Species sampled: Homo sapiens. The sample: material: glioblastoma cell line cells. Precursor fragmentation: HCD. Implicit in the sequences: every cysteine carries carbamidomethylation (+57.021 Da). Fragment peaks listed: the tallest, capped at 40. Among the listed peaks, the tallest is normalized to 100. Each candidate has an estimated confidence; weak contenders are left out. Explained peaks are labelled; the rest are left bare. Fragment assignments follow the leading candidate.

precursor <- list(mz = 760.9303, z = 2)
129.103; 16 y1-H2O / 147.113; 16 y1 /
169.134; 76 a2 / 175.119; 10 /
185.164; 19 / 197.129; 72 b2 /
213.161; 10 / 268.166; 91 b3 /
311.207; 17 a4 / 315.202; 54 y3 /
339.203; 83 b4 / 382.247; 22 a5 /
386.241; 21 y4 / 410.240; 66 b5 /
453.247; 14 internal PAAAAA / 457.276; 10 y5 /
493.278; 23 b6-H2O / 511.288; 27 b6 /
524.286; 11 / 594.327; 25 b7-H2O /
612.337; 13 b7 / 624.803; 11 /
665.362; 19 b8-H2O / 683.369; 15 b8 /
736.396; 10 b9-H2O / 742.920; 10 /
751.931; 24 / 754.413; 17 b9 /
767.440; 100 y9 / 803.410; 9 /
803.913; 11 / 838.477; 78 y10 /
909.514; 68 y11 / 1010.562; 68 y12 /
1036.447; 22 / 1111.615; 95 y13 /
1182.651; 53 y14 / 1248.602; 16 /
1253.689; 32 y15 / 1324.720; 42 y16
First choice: PVAAATTAAPAAAAAPAK (confidence 99%)
PTMs: none
Molecular formula: C67H113N19O21
Theoretical neutral mass: 1519.8358 Da
Intensity explained: 89%
Cleavages seen: 12 of 17
Organism: Homo sapiens
Neutral mass: 1519.846 Da
Stretches of unproven order: P1-V2, P10-A13, P16-A17